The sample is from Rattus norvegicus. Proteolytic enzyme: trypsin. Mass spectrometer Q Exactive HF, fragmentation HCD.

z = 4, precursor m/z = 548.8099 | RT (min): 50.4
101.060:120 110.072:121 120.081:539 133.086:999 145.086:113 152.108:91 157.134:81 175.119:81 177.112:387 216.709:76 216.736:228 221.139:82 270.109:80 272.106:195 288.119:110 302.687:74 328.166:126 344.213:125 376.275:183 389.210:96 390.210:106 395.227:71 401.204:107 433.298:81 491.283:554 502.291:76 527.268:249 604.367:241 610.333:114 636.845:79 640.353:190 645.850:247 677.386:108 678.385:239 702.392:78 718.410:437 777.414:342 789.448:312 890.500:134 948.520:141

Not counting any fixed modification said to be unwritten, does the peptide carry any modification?
Yes, specifically a TMT 6/10/11-plex tag on the N-terminus.

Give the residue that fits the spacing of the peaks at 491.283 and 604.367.
The gap equals 113.084 and corresponds to leucine or isoleucine (L/I), which has a residue mass of 113.084.

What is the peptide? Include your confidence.
(tmt)-NFLNAIATDIIHLHSQR [very high, 99%]

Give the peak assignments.
  175.119 y1
  390.210 y3
  527.268 y4
  640.353 y5
  777.414 y6
  389.210 y6++
  890.500 y7
  502.291 y8++
  610.333 y10++
  645.850 y11++
  702.392 y12++
  344.213 b1
  491.283 b2
  604.367 b3
  718.410 b4
  789.448 b5
  636.845 y11-H2O++
  270.109 internal ATD-H2O
  288.119 internal ATD
  401.204 internal IATD
  110.072 Imm-H
  120.081 Imm-F

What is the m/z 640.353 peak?
Peak m/z 640.353 -> y5: the last 5 residues (LHSQR), charge 1+.

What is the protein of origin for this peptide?
ATP-binding cassette sub-family F member 3 (Abcf3, Q66H39), residues 385 to 401.

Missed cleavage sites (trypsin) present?
The peptide contains none.